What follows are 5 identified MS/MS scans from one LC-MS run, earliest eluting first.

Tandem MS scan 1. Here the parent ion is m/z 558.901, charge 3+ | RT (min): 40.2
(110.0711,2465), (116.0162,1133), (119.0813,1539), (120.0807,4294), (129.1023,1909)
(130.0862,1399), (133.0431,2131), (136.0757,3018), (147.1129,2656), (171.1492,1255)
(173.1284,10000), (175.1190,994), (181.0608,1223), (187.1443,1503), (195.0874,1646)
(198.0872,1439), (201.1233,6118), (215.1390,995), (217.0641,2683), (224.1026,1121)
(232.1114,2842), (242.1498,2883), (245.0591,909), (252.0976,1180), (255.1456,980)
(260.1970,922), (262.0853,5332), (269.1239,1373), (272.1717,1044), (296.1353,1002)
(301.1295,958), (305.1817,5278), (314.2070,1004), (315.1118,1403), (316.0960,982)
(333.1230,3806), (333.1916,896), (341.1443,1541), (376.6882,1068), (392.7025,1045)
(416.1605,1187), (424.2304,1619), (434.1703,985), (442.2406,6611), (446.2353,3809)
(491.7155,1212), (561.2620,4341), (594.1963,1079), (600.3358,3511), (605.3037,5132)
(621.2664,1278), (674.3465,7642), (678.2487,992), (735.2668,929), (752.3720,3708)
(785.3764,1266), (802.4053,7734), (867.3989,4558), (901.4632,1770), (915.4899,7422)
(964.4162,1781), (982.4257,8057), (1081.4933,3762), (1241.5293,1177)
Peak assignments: 110.07 is immonium H | 120.08 is immonium F | 129.10 is y_1-18 | 130.09 is y_1-17 | 133.04 is immonium C(cam) | 136.08 is immonium Y | 147.11 is y_1 | 195.09 is internal HG | 198.09 is b_2-64 | 245.06 is b_2-17 | 262.09 is b_2 | 269.12 is b_3-64 | 296.14 is internal HGT | 301.13 is internal YH | 305.18 is y_3 | 315.11 is b_3-18 | 316.10 is b_3-17 | 333.12 is b_3 | 376.69 is y_6^2+ | 416.16 is b_4-18 | 424.23 is y_4-18 | 434.17 is b_4 | 442.24 is y_4 | 491.72 is y_8^2+ | 594.20 is b_5 | 605.30 is y_5 | 621.27 is y_10^2+ | 752.37 is y_6 | 867.40 is y_7 | 964.42 is y_8-18 | 982.43 is y_8 | 1081.49 is y_9 | 1241.53 is y_10
Proposed peptide: M[+15.9949]NATC[+57.0215]VDDFYHGTK - 0.99
Calculated monoisotopic mass: 1673.6814 Da | Matched intensity: 51% | Source protein: Dihydropyrimidinase-related protein 5 (DPYSL5, Q9BPU6) | Residues: 74-87 | Measured neutral mass: 1673.681 Da

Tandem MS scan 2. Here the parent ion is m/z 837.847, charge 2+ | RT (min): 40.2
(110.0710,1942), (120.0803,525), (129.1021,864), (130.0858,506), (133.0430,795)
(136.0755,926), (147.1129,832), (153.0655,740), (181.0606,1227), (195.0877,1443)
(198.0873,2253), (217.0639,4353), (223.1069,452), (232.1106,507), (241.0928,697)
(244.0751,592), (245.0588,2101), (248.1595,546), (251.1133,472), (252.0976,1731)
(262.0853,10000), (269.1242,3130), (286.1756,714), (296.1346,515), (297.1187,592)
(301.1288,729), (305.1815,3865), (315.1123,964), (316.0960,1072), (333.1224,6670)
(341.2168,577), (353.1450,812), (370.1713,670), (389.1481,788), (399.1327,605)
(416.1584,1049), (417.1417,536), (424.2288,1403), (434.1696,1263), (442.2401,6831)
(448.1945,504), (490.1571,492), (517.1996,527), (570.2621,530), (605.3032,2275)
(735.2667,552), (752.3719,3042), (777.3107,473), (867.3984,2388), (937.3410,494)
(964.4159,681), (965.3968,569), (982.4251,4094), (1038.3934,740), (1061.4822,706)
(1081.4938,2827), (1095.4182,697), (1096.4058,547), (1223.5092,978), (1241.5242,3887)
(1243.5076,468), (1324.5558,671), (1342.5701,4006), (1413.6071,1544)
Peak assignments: 110.07 is immonium H | 120.08 is immonium F | 129.10 is y_1-18 | 130.09 is y_1-17 | 133.04 is immonium C(cam) | 136.08 is immonium Y | 147.11 is y_1 | 195.09 is internal HG | 198.09 is b_2-64 | 244.08 is b_2-18 | 245.06 is b_2-17 | 248.16 is y_2 | 262.09 is b_2 | 269.12 is b_3-64 | 296.13 is internal HGT | 301.13 is internal YH | 305.18 is y_3 | 315.11 is b_3-18 | 316.10 is b_3-17 | 333.12 is b_3 | 370.17 is b_4-64 | 416.16 is b_4-18 | 417.14 is b_4-17 | 424.23 is y_4-18 | 434.17 is b_4 | 442.24 is y_4 | 448.19 is internal FYH | 490.16 is internal C[+57.0215]VDD | 605.30 is y_5 | 752.37 is y_6 | 867.40 is y_7 | 964.42 is y_8-18 | 965.40 is y_8-17 | 982.43 is y_8 | 1081.49 is y_9 | 1223.51 is y_10-18 | 1241.52 is y_10 | 1324.56 is y_11-18 | 1342.57 is y_11 | 1413.61 is y_12
Proposed peptide: M[+15.9949]NATC[+57.0215]VDDFYHGTK - 0.99
Calculated monoisotopic mass: 1673.6814 Da | Matched intensity: 80% | Source protein: Dihydropyrimidinase-related protein 5 (DPYSL5, Q9BPU6) | Residues: 74-87 | Measured neutral mass: 1673.679 Da

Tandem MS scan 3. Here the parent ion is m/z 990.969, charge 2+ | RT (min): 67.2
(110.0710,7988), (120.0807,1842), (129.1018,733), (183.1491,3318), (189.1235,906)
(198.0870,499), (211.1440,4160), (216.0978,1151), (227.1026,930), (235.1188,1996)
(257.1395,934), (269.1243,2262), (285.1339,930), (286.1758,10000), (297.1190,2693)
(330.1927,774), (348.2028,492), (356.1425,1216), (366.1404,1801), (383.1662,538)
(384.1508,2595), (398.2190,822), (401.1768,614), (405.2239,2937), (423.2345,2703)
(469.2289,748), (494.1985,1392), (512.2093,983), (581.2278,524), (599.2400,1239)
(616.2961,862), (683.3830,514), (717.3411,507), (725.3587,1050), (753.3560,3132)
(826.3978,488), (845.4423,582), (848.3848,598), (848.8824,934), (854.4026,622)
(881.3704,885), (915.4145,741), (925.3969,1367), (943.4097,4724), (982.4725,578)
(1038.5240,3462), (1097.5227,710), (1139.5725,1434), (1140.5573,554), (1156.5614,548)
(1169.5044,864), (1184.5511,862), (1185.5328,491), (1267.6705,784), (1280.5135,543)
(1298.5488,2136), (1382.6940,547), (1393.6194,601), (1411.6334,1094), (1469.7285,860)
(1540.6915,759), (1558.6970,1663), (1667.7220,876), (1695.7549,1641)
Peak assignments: 110.07 is immonium H | 120.08 is immonium F | 183.15 is internal PL-28 | 189.12 is y_2 | 198.09 is a_3 | 211.14 is internal PL | 216.10 is internal SQ | 227.10 is internal PE | 235.12 is internal HP | 257.14 is internal FH-28 | 269.12 is a_4 | 285.13 is internal FH | 286.18 is y_3 | 297.12 is b_4 | 348.20 is internal HPL | 356.14 is internal PEE | 366.14 is b_5-18 | 384.15 is b_5 | 398.22 is internal LFH | 405.22 is y_4-18 | 423.23 is y_4 | 469.23 is internal PEEL | 494.20 is b_6-18 | 512.21 is b_6 | 581.23 is b_7-18 | 599.24 is b_7 | 616.30 is internal PEELF | 683.38 is y_6 | 753.36 is internal PEELFH | 848.38 is b_16^2+ | 848.88 is b_16^2+ isotope | 915.41 is a_10 | 925.40 is b_10-18 | 943.41 is b_10 | 1038.52 is y_9 | 1139.57 is y_10 | 1169.50 is b_12 | 1267.67 is y_11 | 1298.55 is b_13 | 1382.69 is y_12 | 1393.62 is b_14-18 | 1411.63 is b_14 | 1469.73 is y_13 | 1540.69 is b_15-18 | 1558.70 is b_15 | 1695.75 is b_16
Proposed peptide: [-17.0265]-QGGASQSDKTPEELFHPLG - 0.99
Calculated monoisotopic mass: 1979.9225 Da | Matched intensity: 88% | Source protein: Solute carrier family 2, facilitated glucose transporter member 1 (SLC2A1, P11166) | Residues: 469-487 | Measured neutral mass: 1979.923 Da

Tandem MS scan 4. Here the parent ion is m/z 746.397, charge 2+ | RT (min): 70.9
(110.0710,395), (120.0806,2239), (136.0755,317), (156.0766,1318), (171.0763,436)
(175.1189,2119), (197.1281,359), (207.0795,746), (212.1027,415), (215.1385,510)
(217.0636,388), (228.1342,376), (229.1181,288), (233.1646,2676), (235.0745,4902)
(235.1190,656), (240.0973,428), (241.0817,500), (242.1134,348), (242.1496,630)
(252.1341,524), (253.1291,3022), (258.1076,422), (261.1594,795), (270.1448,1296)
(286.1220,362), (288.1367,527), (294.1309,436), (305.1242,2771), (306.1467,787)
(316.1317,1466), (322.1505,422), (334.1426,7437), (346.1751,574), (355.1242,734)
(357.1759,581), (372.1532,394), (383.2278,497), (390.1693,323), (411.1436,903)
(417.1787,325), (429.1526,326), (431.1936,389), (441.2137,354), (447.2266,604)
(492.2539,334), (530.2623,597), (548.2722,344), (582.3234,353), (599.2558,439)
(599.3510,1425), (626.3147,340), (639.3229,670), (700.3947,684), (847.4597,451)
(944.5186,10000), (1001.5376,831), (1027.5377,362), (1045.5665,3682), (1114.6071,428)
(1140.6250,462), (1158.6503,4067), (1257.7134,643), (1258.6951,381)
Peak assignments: 120.08 is immonium F | 171.08 is b_2-64 | 175.12 is y_1 | 197.13 is internal PV | 207.08 is a_2 | 215.14 is internal LT | 217.06 is b_2-18 | 229.12 is internal ID | 235.07 is b_2 | 270.14 is b_3-64 | 306.15 is a_3 | 316.13 is b_3-18 | 334.14 is b_3 | 346.18 is internal TPF | 383.23 is b_4-64 | 447.23 is b_4 | 530.26 is b_5-18 | 548.27 is b_5 | 582.32 is y_5-17 | 599.35 is y_5 | 700.39 is y_6 | 847.46 is y_7 | 944.52 is y_8 | 1045.57 is y_9 | 1158.65 is y_10 | 1257.71 is y_11
Proposed peptide: M[+15.9949]SVLTPFTPVIDR - 0.99
Calculated monoisotopic mass: 1490.7803 Da | Matched intensity: 64% | Source protein: 1,4-alpha-glucan-branching enzyme (GBE1, Q04446) | Residues: 503-515 | Measured neutral mass: 1490.779 Da

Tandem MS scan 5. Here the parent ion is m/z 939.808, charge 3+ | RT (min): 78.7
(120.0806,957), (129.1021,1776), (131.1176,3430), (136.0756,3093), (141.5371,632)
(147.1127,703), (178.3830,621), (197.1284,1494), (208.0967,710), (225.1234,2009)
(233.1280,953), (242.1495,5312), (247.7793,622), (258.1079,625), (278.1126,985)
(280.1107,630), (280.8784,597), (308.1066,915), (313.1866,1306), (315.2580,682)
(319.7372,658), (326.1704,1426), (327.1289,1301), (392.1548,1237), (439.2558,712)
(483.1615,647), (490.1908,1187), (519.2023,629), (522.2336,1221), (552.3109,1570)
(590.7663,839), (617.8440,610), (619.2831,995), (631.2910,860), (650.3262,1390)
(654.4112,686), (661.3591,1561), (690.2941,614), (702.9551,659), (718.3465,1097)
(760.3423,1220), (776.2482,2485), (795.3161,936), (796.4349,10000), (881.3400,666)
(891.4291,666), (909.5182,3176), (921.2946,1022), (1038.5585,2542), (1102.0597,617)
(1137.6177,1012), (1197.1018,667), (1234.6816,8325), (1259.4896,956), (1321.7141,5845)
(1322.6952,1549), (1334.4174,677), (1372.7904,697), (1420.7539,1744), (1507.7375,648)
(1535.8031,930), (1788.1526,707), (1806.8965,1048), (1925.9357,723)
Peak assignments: 120.08 is immonium F | 129.10 is y_1-18 | 136.08 is immonium Y | 147.11 is y_1 | 197.13 is internal PV | 225.12 is b_2-17 | 242.15 is b_2 | 278.11 is internal NY | 280.11 is internal C[+57.0215]F-28 | 308.11 is internal C[+57.0215]F | 313.19 is b_3 | 326.17 is internal PVE | 392.15 is internal NNY | 439.26 is internal PVEL | 522.23 is internal TC[+57.0215]FI | 552.31 is y_5 | 617.84 is y_11^2+ | 631.29 is b_6 | 650.33 is internal PFGGYK | 661.36 is y_12^2+ | 760.34 is b_7-18 | 796.43 is y_7 | 909.52 is y_8 | 1038.56 is y_9 | 1234.68 is y_11 | 1321.71 is y_12
Proposed peptide: LQAGTC[+57.0215]FINNYNVSPVELPFGGYKK via the M+1 peak - 0.85
Calculated monoisotopic mass: 2815.4003 Da | Matched intensity: 63% | Source protein: 4-trimethylaminobutyraldehyde dehydrogenase (ALDH9A1, P49189) | Residues: 438-462 | Measured neutral mass: 2816.402 Da (M+1 peak)

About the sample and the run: Organism(s): Homo sapiens. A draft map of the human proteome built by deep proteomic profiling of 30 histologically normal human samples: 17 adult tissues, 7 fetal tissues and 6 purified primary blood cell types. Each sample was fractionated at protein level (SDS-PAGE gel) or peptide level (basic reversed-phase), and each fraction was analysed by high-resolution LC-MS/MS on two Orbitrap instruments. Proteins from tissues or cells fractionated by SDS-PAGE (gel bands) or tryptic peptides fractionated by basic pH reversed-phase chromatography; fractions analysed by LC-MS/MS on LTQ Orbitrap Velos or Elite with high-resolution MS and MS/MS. Conditions of this sample: clinical group: histologically normal; time: adult; material: retina; extract: basic reversed-phase peptide fractionation; method: basic reversed-phase fractionation, LTQ Orbitrap Elite; fraction: 05. Peptide fragmentation: HCD.